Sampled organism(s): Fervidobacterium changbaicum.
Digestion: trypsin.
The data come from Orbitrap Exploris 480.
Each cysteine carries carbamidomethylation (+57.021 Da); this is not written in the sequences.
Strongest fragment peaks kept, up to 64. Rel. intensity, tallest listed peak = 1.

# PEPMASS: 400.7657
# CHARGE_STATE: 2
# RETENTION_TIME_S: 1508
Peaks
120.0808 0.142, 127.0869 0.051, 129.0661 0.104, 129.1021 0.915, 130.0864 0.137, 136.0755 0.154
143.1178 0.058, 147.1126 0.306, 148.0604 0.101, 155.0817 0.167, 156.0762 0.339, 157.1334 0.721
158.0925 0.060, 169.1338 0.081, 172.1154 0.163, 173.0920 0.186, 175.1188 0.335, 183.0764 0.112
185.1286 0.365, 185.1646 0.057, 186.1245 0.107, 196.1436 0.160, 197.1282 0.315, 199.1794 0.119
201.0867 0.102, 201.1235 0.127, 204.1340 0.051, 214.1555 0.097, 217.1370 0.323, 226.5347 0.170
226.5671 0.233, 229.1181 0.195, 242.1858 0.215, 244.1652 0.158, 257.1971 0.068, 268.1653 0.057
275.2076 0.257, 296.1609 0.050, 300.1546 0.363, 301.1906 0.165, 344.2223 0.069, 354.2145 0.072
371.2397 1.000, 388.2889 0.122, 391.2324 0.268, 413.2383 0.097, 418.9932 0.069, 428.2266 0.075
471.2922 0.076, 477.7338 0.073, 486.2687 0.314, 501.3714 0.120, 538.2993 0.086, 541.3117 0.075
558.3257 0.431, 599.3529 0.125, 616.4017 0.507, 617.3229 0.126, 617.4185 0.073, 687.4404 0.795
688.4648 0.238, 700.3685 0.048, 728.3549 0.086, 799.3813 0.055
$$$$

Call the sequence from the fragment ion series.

Given a precursor m/z of 400.7657 and a charge of 2+, the neutral mass equals 799.517 Da.

With water plus a proton (19.018) as the starting point, the y ladder from the C-terminus reads:
y1 147.1126: +128.0948 = K
y2 275.2076: +128.0950 = K
y3 388.2889: +113.0813 = L/I
y4 501.3714: +113.0825 = L/I
y5 616.4017: +115.0303 = D
y6 687.4404: +71.0387 = A
Difference between MH+ and the last y ion: 113.08 = L/I

b ions: N-terminus first, starting mass one proton (1.007):
b2 185.1286: +184.1213 = a gap that may be A + L/I (this step gives no order)
b3 300.1546: +115.0260 = D
b4 413.2383: +113.0837 = L/I
Between the last b ion and the whole peptide (MH+ - H2O): 369.28 = a gap, left open

Spectrum assigned to IADILKK (calc. 799.517 Da). Caveat: nothing in these steps tells L from I.

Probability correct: 99%
Interpreted peaks:
- y_1 +K, 147.1126
- y_2 +K, 275.2076
- y_3 +L, 388.2889
- y_4 +I, 501.3714
- y_5 +D, 616.4017
- y_6 +A, 687.4404
- y_6++, 344.2223
- b_2 +IA, 185.1286
- b_3 +D, 300.1546
- b_4 +I, 413.2383
- y_1-H2O, 129.1021
- y_1-NH3, 130.0864
- y_2-H2O, 257.1971
- a_2, 157.1334